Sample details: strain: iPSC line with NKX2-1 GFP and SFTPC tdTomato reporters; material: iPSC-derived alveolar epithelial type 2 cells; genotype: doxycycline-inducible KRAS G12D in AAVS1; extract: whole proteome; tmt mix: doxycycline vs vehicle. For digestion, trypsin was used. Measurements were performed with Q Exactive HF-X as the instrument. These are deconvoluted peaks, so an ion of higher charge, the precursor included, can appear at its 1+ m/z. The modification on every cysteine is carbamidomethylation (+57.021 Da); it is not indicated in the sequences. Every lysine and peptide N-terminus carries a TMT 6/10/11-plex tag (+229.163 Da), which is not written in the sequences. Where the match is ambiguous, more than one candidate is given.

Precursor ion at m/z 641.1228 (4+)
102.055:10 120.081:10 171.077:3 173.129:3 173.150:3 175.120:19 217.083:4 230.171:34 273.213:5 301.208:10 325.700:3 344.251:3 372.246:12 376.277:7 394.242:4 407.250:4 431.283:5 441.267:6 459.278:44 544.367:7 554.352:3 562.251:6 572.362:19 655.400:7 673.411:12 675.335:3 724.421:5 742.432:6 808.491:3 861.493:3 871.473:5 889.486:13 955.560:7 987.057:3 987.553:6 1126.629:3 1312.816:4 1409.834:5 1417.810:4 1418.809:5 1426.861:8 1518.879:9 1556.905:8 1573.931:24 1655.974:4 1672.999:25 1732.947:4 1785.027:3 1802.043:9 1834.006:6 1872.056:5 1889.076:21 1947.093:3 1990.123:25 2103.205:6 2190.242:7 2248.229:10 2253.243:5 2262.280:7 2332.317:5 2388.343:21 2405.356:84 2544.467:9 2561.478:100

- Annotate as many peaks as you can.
  175.120 y1
808.491 y4
955.560 y5
1312.816 y6
1426.861 y7
1573.931 y8
1672.999 y9
1802.043 y10
1889.076 y11
1990.123 y12
2103.205 y13
2190.242 y14
301.208 b1
372.246 b2
459.278 b3
572.362 b4
673.411 b5
889.486 b7
1409.834 y7-NH3
1556.905 y8-NH3
1655.974 y9-NH3
1785.027 y10-NH3
1872.056 y11-NH3
987.057 y12-NH3^2
441.267 b3-H2O
554.352 b4-H2O
655.400 b5-H2O
742.432 b6-H2O
871.473 b7-H2O
273.213 a1
344.251 a2
431.283 a3
544.367 a4
861.493 a7
2561.478 precursor
217.083 internal SE
102.055 Imm-E
120.081 Imm-F
230.171 whole tag

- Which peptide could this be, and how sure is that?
  AASITSEVFNKFFKER 99%

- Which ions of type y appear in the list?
  y1, y4, y5, y6, y7, y8, y9, y10, y11, y12, y13 and y14.